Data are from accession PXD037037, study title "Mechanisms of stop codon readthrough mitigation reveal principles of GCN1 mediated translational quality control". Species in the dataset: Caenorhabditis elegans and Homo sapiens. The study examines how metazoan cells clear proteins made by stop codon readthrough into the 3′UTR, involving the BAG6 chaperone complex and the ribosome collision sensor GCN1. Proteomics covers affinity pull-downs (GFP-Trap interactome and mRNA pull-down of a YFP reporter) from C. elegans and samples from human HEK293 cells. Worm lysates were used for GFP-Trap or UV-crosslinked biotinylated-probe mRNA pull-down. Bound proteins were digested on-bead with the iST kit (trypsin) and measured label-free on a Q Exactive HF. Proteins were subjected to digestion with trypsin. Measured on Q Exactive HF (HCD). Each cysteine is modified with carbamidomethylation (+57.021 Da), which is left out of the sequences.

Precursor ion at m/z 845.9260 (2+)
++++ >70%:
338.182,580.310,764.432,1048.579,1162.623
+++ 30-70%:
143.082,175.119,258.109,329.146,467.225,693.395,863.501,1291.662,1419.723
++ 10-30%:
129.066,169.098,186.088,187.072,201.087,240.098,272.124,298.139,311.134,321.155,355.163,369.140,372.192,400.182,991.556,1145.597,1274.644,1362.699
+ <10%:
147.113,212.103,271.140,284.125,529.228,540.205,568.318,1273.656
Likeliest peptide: AAEGAENGQVAIIEYR
Confidence: 99%
Alternative assignments: none in contention
Theoretical neutral mass: 1689.8322 Da
Error: +3.1 ppm
Share of listed intensity explained: 90%
From protein: Translationally-controlled tumor protein homolog (tct-1, Q93573)
Position in protein: 144-159
Protein's organism: Caenorhabditis elegans
Order taken from the database: none
Fragment ions: 175.119 y1, 338.182 y2, 467.225 y3, 580.310 y4, 693.395 y5, 764.432 y6, 863.501 y7, 991.556 y8, 1048.579 y9, 1162.623 y10, 1291.662 y11, 1362.699 y12, 1419.723 y13, 143.082 b2, 272.124 b3, 329.146 b4, 400.182 b5, 529.228 b6, 321.155 y2-NH3, 1145.597 y10-NH3, 1273.656 y11-H2O, 1274.644 y11-NH3, 311.134 b4-H2O, 129.066 internal GA, 186.088 internal GQ, 187.072 internal EG, 201.087 internal AE, 240.098 internal AEG-H2O, 258.109 internal AEG